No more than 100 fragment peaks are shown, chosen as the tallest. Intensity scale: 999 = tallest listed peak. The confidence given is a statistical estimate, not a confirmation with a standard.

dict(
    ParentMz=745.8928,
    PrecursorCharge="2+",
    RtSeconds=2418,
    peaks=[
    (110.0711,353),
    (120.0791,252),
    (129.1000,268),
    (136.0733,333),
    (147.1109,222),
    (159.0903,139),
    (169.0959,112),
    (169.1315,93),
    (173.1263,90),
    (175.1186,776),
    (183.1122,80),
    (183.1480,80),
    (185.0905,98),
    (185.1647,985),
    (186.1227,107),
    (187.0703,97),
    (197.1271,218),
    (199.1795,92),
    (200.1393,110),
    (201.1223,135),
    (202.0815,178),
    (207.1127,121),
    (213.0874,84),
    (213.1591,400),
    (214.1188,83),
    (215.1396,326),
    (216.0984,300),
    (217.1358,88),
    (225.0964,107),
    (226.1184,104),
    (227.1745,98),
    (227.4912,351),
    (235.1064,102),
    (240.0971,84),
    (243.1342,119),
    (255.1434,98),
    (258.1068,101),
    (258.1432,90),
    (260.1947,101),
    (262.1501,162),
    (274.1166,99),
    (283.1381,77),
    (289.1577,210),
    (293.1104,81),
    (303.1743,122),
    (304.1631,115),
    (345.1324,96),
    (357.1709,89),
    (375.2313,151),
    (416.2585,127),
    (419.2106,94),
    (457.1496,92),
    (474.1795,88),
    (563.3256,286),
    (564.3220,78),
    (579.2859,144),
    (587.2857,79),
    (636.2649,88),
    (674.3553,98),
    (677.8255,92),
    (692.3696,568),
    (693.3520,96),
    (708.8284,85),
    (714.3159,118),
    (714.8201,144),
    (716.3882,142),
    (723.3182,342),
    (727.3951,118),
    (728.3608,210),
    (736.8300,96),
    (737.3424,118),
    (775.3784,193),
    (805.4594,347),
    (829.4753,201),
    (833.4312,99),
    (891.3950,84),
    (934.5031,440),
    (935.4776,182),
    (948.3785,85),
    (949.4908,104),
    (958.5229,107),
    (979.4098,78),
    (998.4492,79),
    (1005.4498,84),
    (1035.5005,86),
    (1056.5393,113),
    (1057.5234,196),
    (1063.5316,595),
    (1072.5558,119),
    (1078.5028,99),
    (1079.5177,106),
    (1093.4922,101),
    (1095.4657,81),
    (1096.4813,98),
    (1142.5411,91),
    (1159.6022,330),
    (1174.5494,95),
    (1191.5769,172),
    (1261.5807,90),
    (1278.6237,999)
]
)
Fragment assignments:
y_1 175.1186
y_2 303.1743
y_3 416.2585
y_4 563.3256
y_5 692.3696
y_6 805.4594
y_7 934.5031
y_8 1063.5316
y_9 1191.5769
y_10 1278.6237
b_2 213.1591
y_5-H2O 674.3553
y_9-NH3 1174.5494
y_9-H2O++ 587.2857
y_10-NH3 1261.5807
b_9-H2O 1057.5234
a_2 185.1647
SQEE internal 474.1795
immonium F 120.0791
Likeliest peptide: LVSQEEIEFIQR, 99%
Mods: none
Elemental formula: C66H107N17O22
Calculated monoisotopic mass: 1489.7777 Da
Error: -4.4 ppm
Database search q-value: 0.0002
From protein: Alpha-ketoglutarate dehydrogenase component 4 (KGD4, P82908)
Location: 88-99
Taxon: Bos taurus
Apparently also in the isolation window: SGGMSNELNNIISR [z=2] - b_3 202.0815, y_2 262.1501, y_3 375.2313, y_8 958.5229, y_10 1159.6022

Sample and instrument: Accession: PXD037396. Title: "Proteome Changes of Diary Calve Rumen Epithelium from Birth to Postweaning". organism=Bos taurus. Sample details: strain: Holstein; material: rumen epithelium. The peptides result from digestion with trypsin. Fragmentation: HCD; instrument: Q Exactive HF.